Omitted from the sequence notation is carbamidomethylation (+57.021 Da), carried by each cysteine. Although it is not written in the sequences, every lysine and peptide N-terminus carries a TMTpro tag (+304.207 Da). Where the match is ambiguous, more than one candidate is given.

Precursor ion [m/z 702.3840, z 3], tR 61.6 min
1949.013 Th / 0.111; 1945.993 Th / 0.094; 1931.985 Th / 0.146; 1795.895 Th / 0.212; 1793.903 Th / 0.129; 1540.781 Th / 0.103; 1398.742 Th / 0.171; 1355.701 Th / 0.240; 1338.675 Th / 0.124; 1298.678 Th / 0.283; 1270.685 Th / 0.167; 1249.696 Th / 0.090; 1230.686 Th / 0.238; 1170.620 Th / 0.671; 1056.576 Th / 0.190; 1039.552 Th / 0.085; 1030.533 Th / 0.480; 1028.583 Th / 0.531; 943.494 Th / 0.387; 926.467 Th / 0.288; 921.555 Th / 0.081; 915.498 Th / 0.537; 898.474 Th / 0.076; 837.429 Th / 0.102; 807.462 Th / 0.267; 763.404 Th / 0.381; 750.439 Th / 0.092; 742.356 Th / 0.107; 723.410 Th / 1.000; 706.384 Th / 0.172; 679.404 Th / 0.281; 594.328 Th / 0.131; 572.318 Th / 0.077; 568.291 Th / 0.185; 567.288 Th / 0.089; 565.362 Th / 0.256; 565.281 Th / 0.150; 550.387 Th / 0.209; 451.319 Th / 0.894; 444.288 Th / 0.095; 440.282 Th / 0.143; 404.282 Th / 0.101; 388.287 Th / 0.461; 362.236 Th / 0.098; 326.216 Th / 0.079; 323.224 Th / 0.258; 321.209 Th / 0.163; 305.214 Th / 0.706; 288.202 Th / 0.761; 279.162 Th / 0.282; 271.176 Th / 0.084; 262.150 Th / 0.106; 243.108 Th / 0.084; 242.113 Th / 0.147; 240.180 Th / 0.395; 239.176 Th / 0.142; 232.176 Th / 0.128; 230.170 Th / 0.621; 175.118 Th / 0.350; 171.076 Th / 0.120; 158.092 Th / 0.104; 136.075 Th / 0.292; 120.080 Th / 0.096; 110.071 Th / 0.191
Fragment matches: 451.319 -> y1+ +K; 565.362 -> y2+ +N; 679.404 -> y3+ +N; 750.439 -> y4+ +A; 807.462 -> y5+ +G; 723.410 -> b3+ +RFD; 943.494 -> b5+ +GY; 1056.576 -> b6+ +L; 1170.620 -> b7+ +N; 1298.678 -> b8+ +Q; 1355.701 -> b9+ +G; 1540.781 -> b11+ +AN; 706.384 -> b3-NH3+; 763.404 -> b4-NH3+; 926.467 -> b5-NH3+; 1039.552 -> b6-NH3+; 1338.675 -> b9-NH3+; 915.498 -> a5+; 1028.583 -> a6+; 1270.685 -> a8+; 243.108 -> internal GAN; 120.080 -> imm. F; 136.075 -> imm. Y; 305.214 -> intact tag
Matches:
1. RFDGYLNQGANNK (confidence 99%)
Calculated monoisotopic mass: 2104.1311 Da | Error: -0.4 ppm | Matched intensity: 51% | Protein match: Long-chain fatty acid transport protein 4 (Slc27a4, Q91VE0) | Position in protein: 459-471 | Species: Mus musculus | Neutral mass: 2104.130 Da | Residues the ladder does not order: R1-D3, G4-Y5

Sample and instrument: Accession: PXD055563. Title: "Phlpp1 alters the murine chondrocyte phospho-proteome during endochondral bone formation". This one is from Mus musculus. Conditions of this sample: material: chondrocytes; extract: total protein (unenriched); fraction: 11. The enzyme used for digestion was trypsin. Measured on Orbitrap Fusion Lumos.